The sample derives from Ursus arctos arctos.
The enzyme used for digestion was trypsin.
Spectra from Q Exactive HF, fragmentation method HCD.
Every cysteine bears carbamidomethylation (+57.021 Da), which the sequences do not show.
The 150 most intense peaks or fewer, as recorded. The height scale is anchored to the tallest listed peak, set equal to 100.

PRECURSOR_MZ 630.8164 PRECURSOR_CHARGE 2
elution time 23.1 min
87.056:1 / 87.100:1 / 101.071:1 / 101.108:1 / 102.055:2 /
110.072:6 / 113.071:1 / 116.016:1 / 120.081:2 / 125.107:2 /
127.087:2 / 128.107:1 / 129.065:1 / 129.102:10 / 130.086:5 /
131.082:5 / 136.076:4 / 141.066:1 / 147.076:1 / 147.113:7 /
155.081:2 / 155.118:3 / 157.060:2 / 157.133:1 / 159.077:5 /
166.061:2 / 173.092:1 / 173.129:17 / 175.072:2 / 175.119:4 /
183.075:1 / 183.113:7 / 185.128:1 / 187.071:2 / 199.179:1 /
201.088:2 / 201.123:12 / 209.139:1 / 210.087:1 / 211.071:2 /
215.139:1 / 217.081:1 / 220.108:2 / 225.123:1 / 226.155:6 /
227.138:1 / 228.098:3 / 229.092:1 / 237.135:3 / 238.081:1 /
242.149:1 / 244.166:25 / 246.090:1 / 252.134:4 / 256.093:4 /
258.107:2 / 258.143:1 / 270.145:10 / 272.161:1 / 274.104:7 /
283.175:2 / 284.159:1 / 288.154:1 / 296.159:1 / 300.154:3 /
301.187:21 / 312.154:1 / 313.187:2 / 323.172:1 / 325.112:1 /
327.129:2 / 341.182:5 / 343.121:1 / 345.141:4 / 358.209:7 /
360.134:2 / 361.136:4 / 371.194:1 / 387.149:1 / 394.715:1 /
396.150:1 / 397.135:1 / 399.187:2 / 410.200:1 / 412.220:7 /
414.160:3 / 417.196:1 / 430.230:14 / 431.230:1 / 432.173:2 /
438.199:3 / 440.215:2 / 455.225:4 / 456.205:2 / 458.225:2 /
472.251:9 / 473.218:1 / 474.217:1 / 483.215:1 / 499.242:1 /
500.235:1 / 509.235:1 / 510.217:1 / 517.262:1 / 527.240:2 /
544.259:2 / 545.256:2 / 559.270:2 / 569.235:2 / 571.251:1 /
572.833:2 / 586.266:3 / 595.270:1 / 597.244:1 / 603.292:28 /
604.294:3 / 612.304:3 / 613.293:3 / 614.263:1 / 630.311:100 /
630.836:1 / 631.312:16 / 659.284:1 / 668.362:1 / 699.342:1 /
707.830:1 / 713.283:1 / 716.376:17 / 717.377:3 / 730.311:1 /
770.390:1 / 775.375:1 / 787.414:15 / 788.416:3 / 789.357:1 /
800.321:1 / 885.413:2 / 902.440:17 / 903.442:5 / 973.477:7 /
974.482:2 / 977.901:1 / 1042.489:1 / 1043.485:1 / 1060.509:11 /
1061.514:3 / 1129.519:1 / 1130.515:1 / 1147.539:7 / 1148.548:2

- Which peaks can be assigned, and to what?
  147.113  y1 +K
244.166  y2 +P
358.209  y3 +N
472.251  y4 +N
603.292  y5 +M
716.376  y6 +I
787.414  y7 +A
902.440  y8 +D
973.477  y9 +A
1060.509  y10 +S
1147.539  y11 +S
201.123  b2 +LS
288.154  b3 +S
474.217  b5 +AD
545.256  b6 +A
129.102  y1-18
130.086  y1-17
226.155  y2-18
227.138  y2-17
455.225  y4-17
586.266  y5-17
699.342  y6-17
770.390  y7-17
1042.489  y10-18
1043.485  y10-17
183.113  b2-18
270.145  b3-18
341.182  b4-18
456.205  b5-18
885.413  b9-18
173.129  a2
517.262  a6
131.082  internal-SA-28
141.066  internal-SA-18
147.076  internal-SS-28
157.060  internal-SS-18
157.133  internal-AI-28
159.077  internal-SA
175.072  internal-SS
185.128  internal-AI
187.071  internal-AD
229.092  internal-NN
246.090  internal-MN
256.093  internal-SAD-18
258.107  internal-ADA
274.104  internal-SAD
300.154  internal-DAI
345.141  internal-SADA
360.134  internal-MNN
361.136  internal-SSAD
371.194  internal-ADAI
473.218  internal-IMNN
87.056  immonium N
101.108  immonium K
604.294  y5 M+1
717.377  y6 M+1
788.416  y7 M+1
903.442  y8 M+1
974.482  y9 M+1
1061.514  y10 M+1
1148.548  y11 M+1

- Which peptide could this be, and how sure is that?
  LSSADAIMNNPK (99%)